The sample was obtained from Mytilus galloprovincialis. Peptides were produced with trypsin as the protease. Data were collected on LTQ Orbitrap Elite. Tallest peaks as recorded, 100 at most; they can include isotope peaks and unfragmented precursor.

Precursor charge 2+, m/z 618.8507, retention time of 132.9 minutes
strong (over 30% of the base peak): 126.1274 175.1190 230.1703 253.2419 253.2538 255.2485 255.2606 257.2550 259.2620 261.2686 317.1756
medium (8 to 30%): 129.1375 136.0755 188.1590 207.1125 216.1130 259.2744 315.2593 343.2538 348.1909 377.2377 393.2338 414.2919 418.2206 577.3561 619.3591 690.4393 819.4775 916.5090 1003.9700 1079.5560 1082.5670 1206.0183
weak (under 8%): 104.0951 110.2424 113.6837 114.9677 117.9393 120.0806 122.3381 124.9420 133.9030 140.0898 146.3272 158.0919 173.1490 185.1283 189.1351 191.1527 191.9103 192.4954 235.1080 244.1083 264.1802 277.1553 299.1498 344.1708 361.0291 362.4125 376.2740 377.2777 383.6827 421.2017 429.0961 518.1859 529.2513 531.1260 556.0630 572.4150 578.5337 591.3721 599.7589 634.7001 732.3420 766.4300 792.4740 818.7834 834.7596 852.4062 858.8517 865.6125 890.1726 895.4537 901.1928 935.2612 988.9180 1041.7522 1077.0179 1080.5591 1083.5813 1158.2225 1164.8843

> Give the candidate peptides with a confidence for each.
(tmt)-LAYIEGWR, 95%

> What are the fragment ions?
126.1274 = tag reporter, 129.1375 = tag reporter, 136.0755 = Y immonium, 158.0919 = y1-NH3, 175.1190 = y1, 230.1703 = tag ion, 315.2593 = a1, 343.2538 = b1, 344.1708 = y2-NH3, 414.2919 = b2, 418.2206 = y3, 529.2513 = y4-H2O, 577.3561 = b3, 690.4393 = b4, 819.4775 = b5